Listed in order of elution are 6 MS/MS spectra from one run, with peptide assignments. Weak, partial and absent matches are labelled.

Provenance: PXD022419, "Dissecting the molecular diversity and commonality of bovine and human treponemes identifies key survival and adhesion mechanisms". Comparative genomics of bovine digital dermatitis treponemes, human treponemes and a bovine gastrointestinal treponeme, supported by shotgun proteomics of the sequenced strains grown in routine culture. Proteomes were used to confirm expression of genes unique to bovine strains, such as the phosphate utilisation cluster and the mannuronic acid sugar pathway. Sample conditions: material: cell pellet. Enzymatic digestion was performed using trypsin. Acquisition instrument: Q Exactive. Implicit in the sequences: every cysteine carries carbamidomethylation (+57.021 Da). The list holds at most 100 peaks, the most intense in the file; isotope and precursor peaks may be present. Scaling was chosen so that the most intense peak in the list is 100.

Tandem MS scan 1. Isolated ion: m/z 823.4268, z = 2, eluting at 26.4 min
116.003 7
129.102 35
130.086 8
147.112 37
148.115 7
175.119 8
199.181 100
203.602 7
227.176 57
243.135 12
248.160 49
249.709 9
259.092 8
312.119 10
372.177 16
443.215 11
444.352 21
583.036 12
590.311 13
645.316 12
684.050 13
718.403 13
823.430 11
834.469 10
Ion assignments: none made
Best candidate: no confident match

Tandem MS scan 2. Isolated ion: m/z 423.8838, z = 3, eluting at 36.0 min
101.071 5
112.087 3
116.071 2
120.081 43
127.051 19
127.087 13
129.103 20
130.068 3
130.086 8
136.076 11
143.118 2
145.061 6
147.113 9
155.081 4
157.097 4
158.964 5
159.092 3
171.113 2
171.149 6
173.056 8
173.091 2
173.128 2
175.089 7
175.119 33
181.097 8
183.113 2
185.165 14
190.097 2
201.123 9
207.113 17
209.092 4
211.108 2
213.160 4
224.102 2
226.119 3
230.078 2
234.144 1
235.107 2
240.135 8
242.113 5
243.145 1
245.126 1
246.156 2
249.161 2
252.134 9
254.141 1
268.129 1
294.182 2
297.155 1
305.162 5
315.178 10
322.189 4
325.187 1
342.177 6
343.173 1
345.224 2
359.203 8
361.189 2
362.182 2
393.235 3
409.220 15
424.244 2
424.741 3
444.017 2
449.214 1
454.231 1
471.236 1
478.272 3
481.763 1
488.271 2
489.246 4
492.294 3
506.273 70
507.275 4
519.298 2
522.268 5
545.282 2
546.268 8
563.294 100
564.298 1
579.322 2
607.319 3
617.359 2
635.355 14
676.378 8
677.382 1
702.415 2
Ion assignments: none made
Best candidate: not identified

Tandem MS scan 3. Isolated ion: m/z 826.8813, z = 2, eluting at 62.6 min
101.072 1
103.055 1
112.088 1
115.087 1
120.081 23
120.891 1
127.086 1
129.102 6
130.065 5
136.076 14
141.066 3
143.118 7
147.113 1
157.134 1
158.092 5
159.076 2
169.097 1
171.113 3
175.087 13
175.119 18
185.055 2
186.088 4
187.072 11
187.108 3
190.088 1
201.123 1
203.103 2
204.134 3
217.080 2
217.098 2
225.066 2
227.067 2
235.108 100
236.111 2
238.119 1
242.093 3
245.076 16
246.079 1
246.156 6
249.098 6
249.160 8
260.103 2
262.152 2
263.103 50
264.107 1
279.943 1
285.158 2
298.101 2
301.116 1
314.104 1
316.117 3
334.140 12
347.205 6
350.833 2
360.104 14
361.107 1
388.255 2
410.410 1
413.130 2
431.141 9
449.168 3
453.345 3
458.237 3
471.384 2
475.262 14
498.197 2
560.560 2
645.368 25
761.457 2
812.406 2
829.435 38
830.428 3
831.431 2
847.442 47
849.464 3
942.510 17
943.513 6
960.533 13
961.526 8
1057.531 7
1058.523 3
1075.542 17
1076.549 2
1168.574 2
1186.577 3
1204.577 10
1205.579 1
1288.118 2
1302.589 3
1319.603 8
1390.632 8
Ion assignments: none made
Best candidate: no peptide assigned

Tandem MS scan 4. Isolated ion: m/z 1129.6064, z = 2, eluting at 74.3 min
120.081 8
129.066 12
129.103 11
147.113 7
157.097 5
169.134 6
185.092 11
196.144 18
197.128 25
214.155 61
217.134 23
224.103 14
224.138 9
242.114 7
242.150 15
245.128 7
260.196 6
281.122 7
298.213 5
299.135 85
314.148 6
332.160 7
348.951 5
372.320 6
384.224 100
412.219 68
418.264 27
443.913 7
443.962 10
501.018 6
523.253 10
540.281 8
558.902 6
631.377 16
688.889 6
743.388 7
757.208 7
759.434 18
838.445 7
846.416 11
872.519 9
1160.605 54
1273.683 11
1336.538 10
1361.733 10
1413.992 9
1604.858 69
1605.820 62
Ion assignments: none made
Best candidate: no reliable match
Several fragments fit a peptide of similar m/z: QIPSGGLPFSIGCAIQNVGTLK/2 at m/z 1129.11, with 147.113 y1 | 242.150 b2 | 260.196 y2 | 418.264 y4 | 540.281 b6 | 631.377 y6 | 759.434 y7 | 872.519 y8 | 1160.605 y11

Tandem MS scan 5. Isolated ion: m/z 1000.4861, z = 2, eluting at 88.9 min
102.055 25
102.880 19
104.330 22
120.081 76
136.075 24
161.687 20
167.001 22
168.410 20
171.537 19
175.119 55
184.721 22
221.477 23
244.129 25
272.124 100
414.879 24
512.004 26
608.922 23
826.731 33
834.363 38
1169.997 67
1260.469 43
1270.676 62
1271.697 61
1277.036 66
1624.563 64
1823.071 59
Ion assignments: none made
Best candidate: not identified

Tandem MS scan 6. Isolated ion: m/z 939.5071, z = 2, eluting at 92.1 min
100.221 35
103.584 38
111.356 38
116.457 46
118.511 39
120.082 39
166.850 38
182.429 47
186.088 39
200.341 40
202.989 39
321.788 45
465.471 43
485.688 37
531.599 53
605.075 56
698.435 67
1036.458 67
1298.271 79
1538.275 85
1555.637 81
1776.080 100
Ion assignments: none made
Best candidate: no reliable match